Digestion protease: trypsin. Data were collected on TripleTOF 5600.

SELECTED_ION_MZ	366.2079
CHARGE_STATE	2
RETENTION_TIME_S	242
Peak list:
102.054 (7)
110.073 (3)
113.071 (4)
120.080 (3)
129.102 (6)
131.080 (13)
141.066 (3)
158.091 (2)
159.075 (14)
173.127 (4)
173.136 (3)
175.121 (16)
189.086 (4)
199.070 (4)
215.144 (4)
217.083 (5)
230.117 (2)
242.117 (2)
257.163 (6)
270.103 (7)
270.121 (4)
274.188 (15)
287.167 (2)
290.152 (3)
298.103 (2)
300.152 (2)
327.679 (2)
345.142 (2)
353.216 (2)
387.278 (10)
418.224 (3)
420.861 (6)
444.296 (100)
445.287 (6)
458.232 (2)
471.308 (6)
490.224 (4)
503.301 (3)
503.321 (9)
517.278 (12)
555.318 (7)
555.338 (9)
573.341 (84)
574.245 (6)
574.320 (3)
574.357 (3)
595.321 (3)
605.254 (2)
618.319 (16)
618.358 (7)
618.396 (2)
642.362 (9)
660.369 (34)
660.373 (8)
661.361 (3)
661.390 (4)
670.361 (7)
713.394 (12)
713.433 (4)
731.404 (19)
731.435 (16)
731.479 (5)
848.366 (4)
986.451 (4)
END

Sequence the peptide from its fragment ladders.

Converting the precursor at m/z 366.2079 (2+) to neutral mass gives 730.401 Da.

y series from the C-terminal end, starting value H2O + H+ (19.018):
y1 175.121: +156.103 = R
y2 274.188: +99.067 = V
y3 387.278: +113.090 = L/I
y4 444.296: +57.018 = G
y5 573.341: +129.045 = E
y6 660.369: +87.028 = S
Between the last y ion and the whole peptide (MH+): 71.04 = A

Reading from the N-terminal end, the b series starts at a proton (1.007):
b2 159.075: +158.068 = a gap that fits A + S, or G + T (order open)
b? 345.142: +186.067 = a gap that fits W, or A + D, or E + G (order open)
b? 458.232: +113.090 = L/I
Delta (MH+ - H2O - last b): 255.17 = a gap that fits R + V (order open)

Match = ASEGIVR, mass (calc.) = 730.397 Da. Telling L from I takes more than these masses.

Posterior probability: 99%
Peaks accounted for: [(102.054, "immonium E"), (131.080, "a2+"), (141.066, "b2-H2O+"), (158.091, "y1-NH3+"), (159.075, "b2+"), (175.121, "y1+"), (189.086, "int. SE-CO"), (199.070, "int. SE-H2O"), (217.083, "int. SE"), (257.163, "y2-NH3+"), (270.103, "b3-H2O+"), (274.188, "y2+"), (287.167, "y5++"), (345.142, "b4+"), (387.278, "y3+"), (444.296, "y4+"), (458.232, "b5+"), (555.318, "y5-H2O+"), (573.341, "y5+"), (642.362, "y6-H2O+"), (660.369, "y6+"), (731.404, "precursor+")]